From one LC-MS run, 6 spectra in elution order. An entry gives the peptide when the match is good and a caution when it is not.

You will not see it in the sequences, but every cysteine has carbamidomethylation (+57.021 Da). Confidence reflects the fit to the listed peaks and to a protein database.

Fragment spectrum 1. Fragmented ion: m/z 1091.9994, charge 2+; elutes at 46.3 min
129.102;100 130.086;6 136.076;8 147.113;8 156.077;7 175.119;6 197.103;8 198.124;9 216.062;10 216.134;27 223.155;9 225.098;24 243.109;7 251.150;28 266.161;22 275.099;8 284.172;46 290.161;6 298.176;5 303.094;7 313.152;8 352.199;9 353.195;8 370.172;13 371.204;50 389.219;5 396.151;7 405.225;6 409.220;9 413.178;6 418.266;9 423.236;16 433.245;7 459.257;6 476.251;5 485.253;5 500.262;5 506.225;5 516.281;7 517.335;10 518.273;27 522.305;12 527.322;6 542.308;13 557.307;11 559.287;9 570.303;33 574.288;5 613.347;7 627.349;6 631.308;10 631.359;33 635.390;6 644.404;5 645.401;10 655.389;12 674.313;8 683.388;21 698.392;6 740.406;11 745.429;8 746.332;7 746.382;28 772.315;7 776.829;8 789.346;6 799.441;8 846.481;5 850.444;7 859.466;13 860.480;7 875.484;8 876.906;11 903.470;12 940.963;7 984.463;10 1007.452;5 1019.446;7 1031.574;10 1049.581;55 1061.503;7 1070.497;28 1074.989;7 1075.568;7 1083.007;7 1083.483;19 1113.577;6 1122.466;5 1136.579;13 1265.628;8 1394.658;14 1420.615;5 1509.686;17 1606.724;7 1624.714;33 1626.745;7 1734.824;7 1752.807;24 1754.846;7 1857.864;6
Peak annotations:
* 147.113 = y1
* 284.172 = y2
* 371.204 = y3
* 518.273 = y4
* 631.359 = y5
* 746.382 = y6
* 859.466 = y7
* 1136.579 = y9
* 1265.628 = y10
* 1394.658 = y11
* 1509.686 = y12
* 1624.714 = y13
* 1752.807 = y14
* 876.906 = y14++
* 940.963 = y15++
* 984.463 = y16++
* 216.062 = b2
* 303.094 = b3
* 559.287 = b5
* 674.313 = b6
* 789.346 = b7
* 776.829 = b13++
* 129.102 = y1-H2O
* 130.086 = y1-NH3
* 266.161 = y2-H2O
* 353.195 = y3-H2O
* 500.262 = y4-H2O
* 613.347 = y5-H2O
* 746.332 = y12-H2O++
* 1606.724 = y13-H2O
* 413.178 = b4-H2O
* 772.315 = b7-NH3
* 275.099 = a3
* 1083.007 = precursor-H2O++
* 1083.483 = precursor-NH3++
* 459.257 = int DSKK
* 485.253 = int LFSH
* 506.225 = int NYLD
* 136.076 = imm Y
Proposed sequence: (+43.01)-GDSKKDDEENYLDLFSHK
Confidence in the match: very strong
Precursor mass error: +1.3 ppm; Bonds covered: 15 of 17

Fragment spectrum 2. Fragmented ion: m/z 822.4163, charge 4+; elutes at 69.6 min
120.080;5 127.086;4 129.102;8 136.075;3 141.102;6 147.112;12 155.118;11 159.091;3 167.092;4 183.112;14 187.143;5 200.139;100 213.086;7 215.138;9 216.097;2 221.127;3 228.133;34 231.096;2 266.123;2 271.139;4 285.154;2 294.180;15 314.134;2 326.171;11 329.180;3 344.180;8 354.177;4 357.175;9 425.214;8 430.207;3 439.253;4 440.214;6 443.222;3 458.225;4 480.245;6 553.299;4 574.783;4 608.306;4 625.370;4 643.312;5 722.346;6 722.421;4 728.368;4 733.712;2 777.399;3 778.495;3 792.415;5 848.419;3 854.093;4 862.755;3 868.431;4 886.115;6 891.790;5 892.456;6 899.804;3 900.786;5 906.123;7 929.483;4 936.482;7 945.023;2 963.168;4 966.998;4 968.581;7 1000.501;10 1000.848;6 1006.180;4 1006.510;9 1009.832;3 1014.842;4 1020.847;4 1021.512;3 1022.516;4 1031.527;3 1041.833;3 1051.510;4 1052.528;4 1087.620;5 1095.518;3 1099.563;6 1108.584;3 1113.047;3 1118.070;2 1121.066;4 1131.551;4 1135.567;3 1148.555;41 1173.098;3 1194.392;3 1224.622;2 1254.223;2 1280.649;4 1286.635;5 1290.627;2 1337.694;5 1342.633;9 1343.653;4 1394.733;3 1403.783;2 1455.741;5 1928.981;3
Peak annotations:
* 147.112 = y1
* 294.180 = y2
* 480.245 = y4
* 608.306 = y5
* 722.346 = y6
* 936.482 = y8
* 1051.510 = y9
* 1148.555 = y10
* 574.783 = y10++
* 643.312 = y11++
* 1342.633 = y12
* 1455.741 = y13
* 728.368 = y13++
* 792.415 = y14++
* 966.998 = y17++
* 1099.563 = y19++
* 1173.098 = y20++
* 1280.649 = y22++
* 854.093 = y22+++
* 891.790 = y23+++
* 929.483 = y24+++
* 963.168 = y25+++
* 1006.180 = y26+++
* 271.139 = b2
* 129.102 = y1-H2O
* 1131.551 = y10-NH3
* 1022.516 = y18-NH3++
* 314.134 = int PDT
* 326.171 = int IET-H2O
* 329.180 = int INT
* 344.180 = int IET
* 120.080 = imm F
* 136.075 = imm Y
* 1006.510 = y26+++ isotope
Proposed sequence: (+43.01)-NIETIINTFHQYSVKLGHPDTLNQGEFK
Confidence in the match: moderate
Alternatives: NIETIINTFHQYSVK(+43.01)LGHPDTLNQGEFK (very weak)

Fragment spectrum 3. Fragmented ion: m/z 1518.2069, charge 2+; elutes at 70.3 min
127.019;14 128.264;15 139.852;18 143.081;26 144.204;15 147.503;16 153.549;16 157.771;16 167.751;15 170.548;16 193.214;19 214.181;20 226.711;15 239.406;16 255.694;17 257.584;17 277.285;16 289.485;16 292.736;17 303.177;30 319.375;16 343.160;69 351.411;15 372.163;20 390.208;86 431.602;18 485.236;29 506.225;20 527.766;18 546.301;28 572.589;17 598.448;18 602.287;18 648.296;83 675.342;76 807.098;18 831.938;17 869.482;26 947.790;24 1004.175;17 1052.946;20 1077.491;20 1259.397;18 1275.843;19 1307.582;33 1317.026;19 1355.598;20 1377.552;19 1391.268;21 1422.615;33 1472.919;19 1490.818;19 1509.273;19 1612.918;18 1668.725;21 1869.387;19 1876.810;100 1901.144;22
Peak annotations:
* 303.177 = y2
* 390.208 = y3
* 546.301 = y5
* 675.342 = y6
* 1077.491 = y10
* 1307.582 = y12
* 1422.615 = y13
* 1876.810 = y17
* 143.081 = b1
* 485.236 = b4
* 648.296 = b5
* 343.160 = int LDN
* 506.225 = int LDNY
Proposed sequence: (+43.01)-VLDNYLTSPLPEEVDETSAEDEGVSQR
Confidence in the match: strong
Precursor mass error: +3.3 ppm; Bonds covered: 11 of 26

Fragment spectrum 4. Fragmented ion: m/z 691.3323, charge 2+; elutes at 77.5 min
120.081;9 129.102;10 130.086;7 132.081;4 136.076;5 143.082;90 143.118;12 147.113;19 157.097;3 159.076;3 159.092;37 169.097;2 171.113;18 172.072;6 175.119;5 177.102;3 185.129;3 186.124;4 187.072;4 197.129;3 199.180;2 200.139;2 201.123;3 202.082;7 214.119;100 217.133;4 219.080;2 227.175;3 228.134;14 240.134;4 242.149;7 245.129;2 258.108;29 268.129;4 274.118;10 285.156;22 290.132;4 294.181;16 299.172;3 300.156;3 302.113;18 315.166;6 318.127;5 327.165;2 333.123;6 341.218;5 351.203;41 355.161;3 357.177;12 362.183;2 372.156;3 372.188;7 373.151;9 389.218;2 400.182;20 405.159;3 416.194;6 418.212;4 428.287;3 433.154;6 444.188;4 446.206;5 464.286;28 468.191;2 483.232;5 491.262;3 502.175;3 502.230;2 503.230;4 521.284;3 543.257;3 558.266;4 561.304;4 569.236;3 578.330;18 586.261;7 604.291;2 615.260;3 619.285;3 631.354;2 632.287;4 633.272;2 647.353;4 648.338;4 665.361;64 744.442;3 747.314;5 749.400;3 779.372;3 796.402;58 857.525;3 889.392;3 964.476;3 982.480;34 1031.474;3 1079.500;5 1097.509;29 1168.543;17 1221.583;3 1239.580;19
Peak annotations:
* 147.113 = y1
* 294.181 = y2
* 351.203 = y3
* 464.286 = y4
* 578.330 = y5
* 665.361 = y6
* 796.402 = y7
* 982.480 = y8
* 1097.509 = y9
* 1168.543 = y10
* 1239.580 = y11
* 143.082 = b1
* 214.119 = b2
* 285.156 = b3
* 400.182 = b4
* 586.261 = b5
* 129.102 = y1-H2O
* 130.086 = y1-NH3
* 561.304 = y5-NH3
* 647.353 = y6-H2O
* 648.338 = y6-NH3
* 779.372 = y7-NH3
* 964.476 = y8-H2O
* 483.232 = y8-NH3++
* 1079.500 = y9-H2O
* 1221.583 = y11-H2O
* 186.124 = a2
* 372.188 = a4
* 558.266 = a5
* 143.118 = int LG-CO
* 159.076 = int AD-CO
* 171.113 = int LG
* 187.072 = int AD
* 200.139 = int NL-CO
* 202.082 = int SN
* 219.080 = int MS
* 228.134 = int NL
* 258.108 = int AAD
* 274.118 = int DW-CO
* 290.132 = int WM-CO
* 302.113 = int DW
* 315.166 = int SNL
* 318.127 = int WM
* 333.123 = int MSN
* 373.151 = int ADW
* 405.159 = int WMS
* 433.154 = int DWM
* 444.188 = int AADW
* 446.206 = int MSNL
* 120.081 = imm F
* 159.092 = imm W
Proposed sequence: (+43.01)-VAADWMSNLGFK
Confidence in the match: very strong
Precursor mass error: +0.3 ppm; Bonds covered: 11 of 11

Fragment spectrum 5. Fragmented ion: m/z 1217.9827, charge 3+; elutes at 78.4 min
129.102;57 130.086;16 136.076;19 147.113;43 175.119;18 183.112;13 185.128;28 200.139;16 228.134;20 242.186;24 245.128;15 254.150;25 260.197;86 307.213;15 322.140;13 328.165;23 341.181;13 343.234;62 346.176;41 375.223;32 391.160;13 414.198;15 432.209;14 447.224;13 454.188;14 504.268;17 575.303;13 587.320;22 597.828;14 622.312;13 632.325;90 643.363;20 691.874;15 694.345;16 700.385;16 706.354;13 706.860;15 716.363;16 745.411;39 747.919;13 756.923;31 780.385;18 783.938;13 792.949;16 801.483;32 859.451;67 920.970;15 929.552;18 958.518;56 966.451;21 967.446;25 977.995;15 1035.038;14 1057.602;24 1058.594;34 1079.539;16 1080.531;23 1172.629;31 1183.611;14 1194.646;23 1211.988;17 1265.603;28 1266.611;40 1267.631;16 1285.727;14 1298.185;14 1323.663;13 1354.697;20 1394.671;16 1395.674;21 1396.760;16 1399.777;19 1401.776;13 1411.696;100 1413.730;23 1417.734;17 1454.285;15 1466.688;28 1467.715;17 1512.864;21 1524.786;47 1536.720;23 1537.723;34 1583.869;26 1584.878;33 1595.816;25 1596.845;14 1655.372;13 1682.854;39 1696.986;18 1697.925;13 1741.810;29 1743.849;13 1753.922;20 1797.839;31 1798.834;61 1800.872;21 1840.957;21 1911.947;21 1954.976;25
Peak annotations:
* 147.113 = y1
* 260.197 = y2
* 375.223 = y3
* 504.268 = y4
* 575.303 = y5
* 632.325 = y6
* 745.411 = y7
* 859.451 = y8
* 958.518 = y9
* 1057.602 = y10
* 1194.646 = y11
* 597.828 = y11++
* 1354.697 = y12
* 1411.696 = y13
* 706.354 = y13++
* 1524.786 = y14
* 1595.816 = y15
* 1682.854 = y16
* 920.970 = y18++
* 1954.976 = y19
* 977.995 = y19++
* 1183.611 = y23++
* 242.186 = b2
* 343.234 = b3
* 801.483 = b7
* 929.552 = b8
* 1058.594 = b9
* 1172.629 = b10
* 1285.727 = b11
* 643.363 = b11++
* 1399.777 = b12
* 700.385 = b12++
* 1512.864 = b13
* 756.923 = b13++
* 1583.869 = b14
* 1696.986 = b15
* 1396.760 = b26++
* 129.102 = y1-H2O
* 130.086 = y1-NH3
* 1394.671 = y13-NH3
* 691.874 = b12-NH3++
* 747.919 = b13-H2O++
* 783.938 = b14-NH3++
* 1211.988 = precursor-NH3+++
* 185.128 = int LA
* 200.139 = int NL-CO
* 228.134 = int NL
* 245.128 = int PF
* 328.165 = int TPF-H2O
* 346.176 = int TPF
* 447.224 = int TPFT
* 454.188 = int GCHV
* 587.320 = int PFTIQ
* 716.363 = int PFTIQE
* 706.860 = y13++ isotope
* 1395.674 = y13-NH3 isotope
* 1584.878 = b14 isotope
Proposed sequence: KLTPFTIQENLNLALNSASAIGCHVVNIGAEDLK at M+1
Confidence in the match: strong
Bonds covered: 28 of 33

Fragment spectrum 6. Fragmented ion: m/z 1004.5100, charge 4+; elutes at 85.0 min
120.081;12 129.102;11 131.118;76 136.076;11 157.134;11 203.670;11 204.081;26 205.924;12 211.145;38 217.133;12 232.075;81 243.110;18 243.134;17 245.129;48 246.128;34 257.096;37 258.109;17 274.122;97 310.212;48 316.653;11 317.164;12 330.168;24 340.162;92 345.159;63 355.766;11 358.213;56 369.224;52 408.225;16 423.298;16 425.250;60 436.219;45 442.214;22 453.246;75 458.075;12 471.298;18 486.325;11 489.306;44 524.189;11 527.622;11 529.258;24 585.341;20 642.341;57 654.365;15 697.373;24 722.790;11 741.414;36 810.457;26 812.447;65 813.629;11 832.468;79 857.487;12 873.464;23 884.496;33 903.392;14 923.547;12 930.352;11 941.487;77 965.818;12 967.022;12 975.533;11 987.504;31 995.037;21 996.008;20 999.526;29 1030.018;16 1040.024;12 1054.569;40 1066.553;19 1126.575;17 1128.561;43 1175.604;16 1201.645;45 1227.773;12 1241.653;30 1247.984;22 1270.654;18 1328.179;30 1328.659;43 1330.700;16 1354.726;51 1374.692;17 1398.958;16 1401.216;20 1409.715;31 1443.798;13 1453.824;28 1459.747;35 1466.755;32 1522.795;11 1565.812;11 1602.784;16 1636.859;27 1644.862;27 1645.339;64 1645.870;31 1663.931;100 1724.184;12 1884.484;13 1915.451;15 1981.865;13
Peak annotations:
* 369.224 = y3
* 529.258 = y4
* 642.341 = y5
* 741.414 = y6
* 812.447 = y7
* 941.487 = y8
* 1054.569 = y9
* 1201.645 = y10
* 1330.700 = y11
* 1459.747 = y12
* 1066.553 = y18++
* 1328.179 = y23++
* 1409.715 = y24++
* 1522.795 = y26++
* 1644.862 = y28++
* 274.122 = b2
* 987.504 = b26+++
* 1126.575 = y19-NH3++
* 1175.604 = y20-H2O++
* 1401.216 = y24-NH3++
* 246.128 = a2
* 243.110 = int GGQ
* 330.168 = int TEV
* 340.162 = int PGGQ
* 358.213 = int LPF
* 453.246 = int PGGQL
* 471.298 = int LPFL
* 120.081 = imm F
* 136.076 = imm Y
Proposed sequence: LCPGGQLPFLLYGTEVHTDTNKIEEFLEAVLCPPR at M+1
Confidence in the match: strong
Bonds covered: 16 of 34

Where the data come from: The sample analysed here came from Homo sapiens. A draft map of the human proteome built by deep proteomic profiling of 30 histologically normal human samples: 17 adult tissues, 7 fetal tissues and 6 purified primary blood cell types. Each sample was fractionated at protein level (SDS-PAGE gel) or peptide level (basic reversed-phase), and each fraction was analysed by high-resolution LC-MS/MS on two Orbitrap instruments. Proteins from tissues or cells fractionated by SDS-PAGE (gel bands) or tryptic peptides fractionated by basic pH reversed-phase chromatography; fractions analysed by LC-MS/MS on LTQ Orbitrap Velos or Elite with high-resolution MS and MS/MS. Experimental condition: clinical group: histologically normal; time: adult; material: monocytes; extract: basic reversed-phase peptide fractionation; method: basic reversed-phase fractionation, LTQ Orbitrap Elite; fraction: 05. Protease: trypsin. Precursors were fragmented using HCD.